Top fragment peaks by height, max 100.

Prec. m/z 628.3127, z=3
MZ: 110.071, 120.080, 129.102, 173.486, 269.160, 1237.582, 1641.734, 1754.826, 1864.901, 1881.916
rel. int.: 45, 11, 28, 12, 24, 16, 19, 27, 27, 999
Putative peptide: KLVSFHDDSDEDLLHI
Chance of being right: 0.60
Measured neutral mass: 1881.916 Da
Explained peaks: 110.07 = H immonium, 120.08 = F immonium, 269.16 = y2, 1641.73 = y14, 1754.83 = y15

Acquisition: Sample: Homo sapiens. The sample: run type: fraction series; strain: SK-N-MC expressing HLA-A*02:01; material: cells; health: Ewing sarcoma; treatment: untreated; extract: HLA class I peptides (bb7.2 immunoprecipitation); fraction: 9. Protease: none. Spectra from Orbitrap Fusion.